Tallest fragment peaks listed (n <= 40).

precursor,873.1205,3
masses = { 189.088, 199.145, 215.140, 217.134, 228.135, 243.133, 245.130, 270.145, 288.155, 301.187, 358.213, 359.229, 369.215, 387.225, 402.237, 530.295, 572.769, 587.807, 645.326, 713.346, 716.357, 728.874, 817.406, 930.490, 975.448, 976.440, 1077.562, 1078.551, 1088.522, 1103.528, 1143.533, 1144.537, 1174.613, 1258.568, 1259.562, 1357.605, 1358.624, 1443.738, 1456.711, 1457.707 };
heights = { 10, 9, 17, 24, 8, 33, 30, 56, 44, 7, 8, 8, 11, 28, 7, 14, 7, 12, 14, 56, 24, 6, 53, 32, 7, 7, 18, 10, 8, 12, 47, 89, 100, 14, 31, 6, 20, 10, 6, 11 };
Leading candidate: IELSSSQQTEINLPFITADQTGPK - strong, 90%
Modified residues: none
Formula: C114H185N29O41
Theoretical neutral mass: 2616.3283 Da
Error: +4.3 ppm
Bond coverage: 11 of 23
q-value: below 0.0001
Precursor neutral mass: 2616.340 Da
Residues the ladder does not order: I1-E2, L3-E10, I11-L13, G22-K24
Annotated peaks:
ion	m/z
a2	215.14
b2	243.13
internal LSS-18	270.15
internal LSS	288.16
y3	301.19
internal LPF	358.21
y4	402.24
y5	530.30
y11^2	587.81
y6	645.33
y7	716.36
y8	817.41
y9	930.49
y10	1077.56
b10	1103.53
y11	1174.61
b13	1443.74

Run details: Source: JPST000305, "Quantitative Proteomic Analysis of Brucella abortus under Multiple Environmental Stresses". Source species: Brucella abortus. Sample conditions: strain: 104-M; material: cells. Proteolysis was carried out with trypsin. These spectra were measured on Q Exactive.